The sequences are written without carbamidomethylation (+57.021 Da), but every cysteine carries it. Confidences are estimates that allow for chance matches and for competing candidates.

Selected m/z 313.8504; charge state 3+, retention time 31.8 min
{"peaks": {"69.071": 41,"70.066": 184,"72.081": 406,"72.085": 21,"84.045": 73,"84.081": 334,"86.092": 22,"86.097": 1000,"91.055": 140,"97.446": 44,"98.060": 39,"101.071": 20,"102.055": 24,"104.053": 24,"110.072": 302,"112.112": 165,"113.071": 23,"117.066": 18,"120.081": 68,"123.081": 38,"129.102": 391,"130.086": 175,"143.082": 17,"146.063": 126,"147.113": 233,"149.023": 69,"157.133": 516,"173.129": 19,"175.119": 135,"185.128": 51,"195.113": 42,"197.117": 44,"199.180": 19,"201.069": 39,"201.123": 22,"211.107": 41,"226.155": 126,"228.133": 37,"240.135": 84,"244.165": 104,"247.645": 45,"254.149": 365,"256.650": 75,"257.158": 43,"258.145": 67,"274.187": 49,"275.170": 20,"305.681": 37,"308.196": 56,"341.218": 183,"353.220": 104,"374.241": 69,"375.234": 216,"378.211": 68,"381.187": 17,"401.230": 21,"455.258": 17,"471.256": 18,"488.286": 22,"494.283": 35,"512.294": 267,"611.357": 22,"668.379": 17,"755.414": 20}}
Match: AISGVHTVR
How sure: confident
Share of listed intensity explained: 55%; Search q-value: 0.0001; Observed mass: 938.529 Da; Residues whose order the peaks leave open: A1-I2
Fragment annotation: V immonium = 72.081; L/I immonium = 86.097; H immonium = 110.072; a2 = 157.133; int. IS-CO = 173.129; y1 = 175.119; b2 = 185.128; int. IS = 201.123; int. ISG-H2O = 240.135; a3 = 244.165; y4-H2O 2+ = 247.645; b3-H2O = 254.149; y4 2+ = 256.650; y2-NH3 = 257.158; int. ISG = 258.145; y2 = 274.187; y3 = 375.234; y7 2+ = 378.211; int. SGVH = 381.187; y4-H2O = 494.283; y4 = 512.294; y5 = 611.357; y6 = 668.379; y7 = 755.414

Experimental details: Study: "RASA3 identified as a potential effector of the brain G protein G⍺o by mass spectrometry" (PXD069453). organism=Mus musculus. The sample: material: whole brain lysate immunoprecipitate; treatment: control IgG IP; extract: gel plug in-gel tryptic digest. Digestion enzyme: trypsin. Tandem mass spectra were obtained on Q Exactive Plus by means of HCD fragmentation.